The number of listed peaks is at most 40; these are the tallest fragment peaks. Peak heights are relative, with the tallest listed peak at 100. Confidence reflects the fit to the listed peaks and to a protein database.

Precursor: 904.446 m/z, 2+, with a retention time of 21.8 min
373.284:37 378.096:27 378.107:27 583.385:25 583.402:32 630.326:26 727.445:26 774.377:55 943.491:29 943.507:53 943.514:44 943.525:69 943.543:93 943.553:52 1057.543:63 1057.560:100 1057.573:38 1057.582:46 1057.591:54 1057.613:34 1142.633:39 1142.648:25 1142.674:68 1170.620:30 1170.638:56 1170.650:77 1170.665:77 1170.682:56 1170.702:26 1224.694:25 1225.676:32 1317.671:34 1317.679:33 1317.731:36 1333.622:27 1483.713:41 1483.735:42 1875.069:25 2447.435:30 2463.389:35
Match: TIVLRGSTDNLM[+15.9949]DDIE, fairly high
PTMs: oxidation on M12
Calculated mass: 1806.8669 Da
Explained intensity: 27%
Backbone bonds with an ion: 7 of 15
Protein's organism: Homo sapiens
Order not shown by the fragments: T1-R5, G6-S7, T8-D9, I15-E16
Fragment assignments: 378.096 [int(M[+15.9949]DD)], 583.385 [b5], 727.445 [b7], 774.377 [b14++], 943.525 [b9], 1057.560 [b10], 1142.648 [a11], 1170.650 [b11], 1317.679 [b12], 1483.735 [b14-CH4SO]

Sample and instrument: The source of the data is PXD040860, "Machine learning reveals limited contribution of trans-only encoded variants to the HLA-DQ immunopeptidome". Sample from Homo sapiens. Sample details: run type: fraction series; strain: IHW09063; material: HLA-homozygous B lymphoblastoid cells; medium: RPMI with 15% fetal bovine serum and sodium pyruvate; extract: HLA-DQ-bound peptides (SPVL3 antibody affinity eluate); fraction: RP-HPLC fraction 23. No protease digestion was performed before the peptides were measured. The instrument used was TripleTOF 5600.